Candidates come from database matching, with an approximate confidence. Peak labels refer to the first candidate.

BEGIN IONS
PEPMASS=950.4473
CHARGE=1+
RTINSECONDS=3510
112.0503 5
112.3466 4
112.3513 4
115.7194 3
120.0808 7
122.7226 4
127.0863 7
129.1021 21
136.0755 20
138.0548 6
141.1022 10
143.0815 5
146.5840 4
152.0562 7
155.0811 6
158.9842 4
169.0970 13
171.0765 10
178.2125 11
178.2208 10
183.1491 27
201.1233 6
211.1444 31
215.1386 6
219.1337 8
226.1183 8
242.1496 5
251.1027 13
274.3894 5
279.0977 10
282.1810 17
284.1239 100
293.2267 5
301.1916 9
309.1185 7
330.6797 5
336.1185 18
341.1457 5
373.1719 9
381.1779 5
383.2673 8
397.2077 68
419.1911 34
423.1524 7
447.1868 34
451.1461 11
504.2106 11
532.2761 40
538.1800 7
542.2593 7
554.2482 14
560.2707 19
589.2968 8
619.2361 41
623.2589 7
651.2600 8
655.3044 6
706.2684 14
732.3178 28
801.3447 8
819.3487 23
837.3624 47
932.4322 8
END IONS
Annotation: {"219.1337": "y2", "554.2482": "y5", "837.3624": "y8", "211.1444": "b2", "282.1810": "b3", "397.2077": "b4", "560.2707": "b5", "732.3178": "b7", "819.3487": "b8", "201.1233": "y2-H2O", "373.1719": "y4-H2O", "651.2600": "y6-H2O", "542.2593": "b5-H2O", "801.3447": "b8-H2O", "183.1491": "a2", "532.2761": "a5", "932.4322": "prec-H2O", "284.1239": "internal-PAD", "336.1185": "internal-DYG", "423.1524": "internal-YGDS", "447.1868": "internal-PADY", "451.1461": "internal-DYGD", "504.2106": "internal-PADYG", "619.2361": "internal-PADYGD", "136.0755": "immonium Y"}
Candidate: LPADYGDSL
Conf.: almost certain
Modified residues: none | Calculated mass: 949.4393 Da | Protein: Upstream-binding protein 1 (UBP1, Q9NZI7) | Location: 296-304 | Residues the ladder does not order: G6-D7

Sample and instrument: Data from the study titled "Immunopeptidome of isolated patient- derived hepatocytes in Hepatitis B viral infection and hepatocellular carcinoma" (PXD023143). Organism(s): Homo sapiens. Undigested sample; no protease applied. Instrument = Orbitrap Fusion Lumos; fragmentation = HCD.